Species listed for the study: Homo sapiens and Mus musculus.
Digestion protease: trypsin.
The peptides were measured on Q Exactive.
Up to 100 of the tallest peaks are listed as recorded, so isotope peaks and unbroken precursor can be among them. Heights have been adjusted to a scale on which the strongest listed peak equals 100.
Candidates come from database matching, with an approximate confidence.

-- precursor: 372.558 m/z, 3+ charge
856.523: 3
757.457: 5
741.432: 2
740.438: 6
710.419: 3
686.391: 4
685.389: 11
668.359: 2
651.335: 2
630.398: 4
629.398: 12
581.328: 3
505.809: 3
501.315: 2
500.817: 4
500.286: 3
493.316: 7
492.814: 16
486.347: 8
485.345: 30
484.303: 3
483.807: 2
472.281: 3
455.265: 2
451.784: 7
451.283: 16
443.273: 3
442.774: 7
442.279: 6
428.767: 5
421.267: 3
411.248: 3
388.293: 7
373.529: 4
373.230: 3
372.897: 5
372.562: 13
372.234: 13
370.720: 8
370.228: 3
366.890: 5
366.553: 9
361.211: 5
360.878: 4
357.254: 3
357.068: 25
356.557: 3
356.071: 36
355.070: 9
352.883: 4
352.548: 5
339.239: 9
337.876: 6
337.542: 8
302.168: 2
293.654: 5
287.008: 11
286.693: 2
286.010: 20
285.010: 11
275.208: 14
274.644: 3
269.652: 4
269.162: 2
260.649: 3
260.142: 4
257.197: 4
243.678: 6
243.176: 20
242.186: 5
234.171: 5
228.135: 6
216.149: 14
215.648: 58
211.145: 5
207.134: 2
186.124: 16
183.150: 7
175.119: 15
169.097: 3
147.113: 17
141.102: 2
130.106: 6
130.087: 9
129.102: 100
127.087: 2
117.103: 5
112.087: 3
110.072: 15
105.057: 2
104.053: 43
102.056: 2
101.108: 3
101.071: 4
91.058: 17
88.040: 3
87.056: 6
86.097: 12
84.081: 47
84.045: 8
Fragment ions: imm Q-NH3 = 84.045; imm K-NH3 = 84.081; imm L/I = 86.097; imm Q = 101.071; imm K = 101.108; imm M = 104.053; imm M 13C = 105.057; y1-H2O+ = 129.102; y1-NH3+ = 130.087; y1-H2O+ 13C = 130.106; y1+ = 147.113; y4++ = 243.176; y4++ 13C = 243.678; y2-H2O+ = 257.197; b2+ = 260.142; y2+ = 275.208; y5++ = 286.693; PLK internal = 339.239; p-H2O+++ = 366.553; p-H2O+++ 13C = 366.890; y7-H2O++ = 370.228; y7-NH3++ = 370.720; p+++ = 372.562; p+++ 13C = 372.897; p+++ 13C2 = 373.230; y3+ = 388.293; y8++ = 428.767; y9-H2O++ = 483.807; y9-NH3++ = 484.303; y4+ = 485.345; y4+ 13C = 486.347; y9++ = 492.814; y9++ 13C = 493.316; y6+ = 629.398; y6+ 13C = 630.398; y7-NH3+ = 740.438; y7+ = 757.457; y8+ = 856.523
Best candidate: MKVQGSPLKK (0.99)
Elemental formula: C49H90N14O13S
Share of listed intensity explained: 50%
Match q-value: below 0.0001
Organism: Homo sapiens
Order taken from the database: none